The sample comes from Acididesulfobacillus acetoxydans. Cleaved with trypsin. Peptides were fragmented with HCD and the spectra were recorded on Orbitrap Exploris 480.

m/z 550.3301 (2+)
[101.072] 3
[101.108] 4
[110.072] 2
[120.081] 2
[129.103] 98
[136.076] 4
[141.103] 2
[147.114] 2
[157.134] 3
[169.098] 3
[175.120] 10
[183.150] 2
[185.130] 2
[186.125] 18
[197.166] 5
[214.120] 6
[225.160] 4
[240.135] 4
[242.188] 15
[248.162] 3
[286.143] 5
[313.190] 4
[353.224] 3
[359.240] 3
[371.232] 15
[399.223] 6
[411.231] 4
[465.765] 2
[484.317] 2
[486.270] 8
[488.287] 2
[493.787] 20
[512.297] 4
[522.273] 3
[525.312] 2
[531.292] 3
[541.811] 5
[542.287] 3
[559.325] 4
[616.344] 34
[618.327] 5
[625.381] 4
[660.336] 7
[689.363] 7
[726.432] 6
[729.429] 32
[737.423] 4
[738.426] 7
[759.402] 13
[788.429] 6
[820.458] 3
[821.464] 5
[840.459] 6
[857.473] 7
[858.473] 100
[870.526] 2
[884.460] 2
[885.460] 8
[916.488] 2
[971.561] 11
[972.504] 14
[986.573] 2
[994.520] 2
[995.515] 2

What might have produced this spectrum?
LKEIGAEALR [very strong, 99%]

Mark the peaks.
immonium K (101.108), y1 (175.120), b2-NH3 (225.160), b2 (242.188), b3-H2O (353.224), y3 (359.240), b3 (371.232), b4 (484.317), y4 (488.287), y9++ (493.787), precursor-NH3++ (541.811), y5 (559.325), y6 (616.344), y7 (729.429), y8-H2O (840.459), y8 (858.473), y9 (986.573)
Apparently also in the isolation window: ALQVAGETGVR [z=2] - b2 (185.130), b3 (313.190), y6 (618.327), y7 (689.363), y8 (788.429), y9 (916.488)